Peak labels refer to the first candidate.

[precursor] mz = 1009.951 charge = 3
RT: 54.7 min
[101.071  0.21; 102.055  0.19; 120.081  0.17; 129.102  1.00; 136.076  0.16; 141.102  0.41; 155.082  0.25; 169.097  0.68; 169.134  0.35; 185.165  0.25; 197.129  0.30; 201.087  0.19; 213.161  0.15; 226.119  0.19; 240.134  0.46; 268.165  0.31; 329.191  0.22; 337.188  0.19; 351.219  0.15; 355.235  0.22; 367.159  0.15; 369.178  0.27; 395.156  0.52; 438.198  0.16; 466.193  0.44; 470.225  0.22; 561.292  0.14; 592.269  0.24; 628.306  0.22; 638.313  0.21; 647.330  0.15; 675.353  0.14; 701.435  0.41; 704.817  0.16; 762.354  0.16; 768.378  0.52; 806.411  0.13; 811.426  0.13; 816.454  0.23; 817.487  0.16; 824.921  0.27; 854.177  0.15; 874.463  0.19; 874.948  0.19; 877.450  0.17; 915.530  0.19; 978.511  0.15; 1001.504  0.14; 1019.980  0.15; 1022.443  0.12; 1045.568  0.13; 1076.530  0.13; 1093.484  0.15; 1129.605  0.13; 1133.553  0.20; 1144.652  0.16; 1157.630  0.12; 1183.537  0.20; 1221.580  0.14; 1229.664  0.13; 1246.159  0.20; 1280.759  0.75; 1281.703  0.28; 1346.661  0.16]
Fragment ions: 101.071: imm Q; 120.081: imm F; 129.102: y1-H2O; 185.165: a2; 213.161: b2; 355.235: b4; 817.487: b16-H2O++; 1280.759: y23++
Call: IVAALPTIKFLLDQGARLVLTSHLGRPK
How sure: uncertain

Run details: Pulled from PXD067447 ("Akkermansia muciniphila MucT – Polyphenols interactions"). The biological material was derived from Akkermansia muciniphila ATCC BAA-835. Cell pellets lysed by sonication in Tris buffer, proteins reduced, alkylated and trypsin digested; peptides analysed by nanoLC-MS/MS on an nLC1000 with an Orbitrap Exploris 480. The protease here was trypsin. These are HCD spectra acquired on Orbitrap Exploris 480.